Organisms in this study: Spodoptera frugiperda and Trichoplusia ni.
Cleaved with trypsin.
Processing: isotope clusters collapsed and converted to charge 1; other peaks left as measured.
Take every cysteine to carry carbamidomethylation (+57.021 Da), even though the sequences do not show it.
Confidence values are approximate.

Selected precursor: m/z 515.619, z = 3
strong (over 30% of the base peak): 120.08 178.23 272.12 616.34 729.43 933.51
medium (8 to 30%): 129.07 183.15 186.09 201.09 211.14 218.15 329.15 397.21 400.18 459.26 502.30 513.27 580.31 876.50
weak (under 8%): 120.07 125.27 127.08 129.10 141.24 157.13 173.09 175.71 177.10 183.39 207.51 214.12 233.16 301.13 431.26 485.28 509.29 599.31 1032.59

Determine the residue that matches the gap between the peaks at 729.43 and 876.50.
The two peaks differ by 147.07; this matches phenylalanine (F), residue mass 147.07.

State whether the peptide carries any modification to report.
No modifications to list.

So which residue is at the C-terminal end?
It is lysine (K).

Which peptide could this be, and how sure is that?
  GAAEAIVGFLNANVAK (99%)

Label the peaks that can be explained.
immonium F	120.08
b2+	129.07
y1-H2O+	129.10
internal AE-CO	173.09
internal NA	186.09
internal AE	201.09
internal NV	214.12
y2+	218.15
internal AAE	272.12
b4+	329.15
b5+	400.18
y4+	431.26
y5-NH3+	485.28
y5+	502.30
b6+	513.27
y6-NH3+	599.31
y6+	616.34
y7+	729.43
y8+	876.50
y9+	933.51
y10+	1032.59

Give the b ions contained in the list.
b2, b4, b5 and b6.

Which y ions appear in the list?
y2, y4, y5, y6, y7, y8, y9 and y10.

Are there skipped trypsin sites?
No missed sites.

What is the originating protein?
Ribonuclease P protein subunit p29 (LOC113502912, A0A7E5WI68, Trichoplusia ni), residues 10 to 25.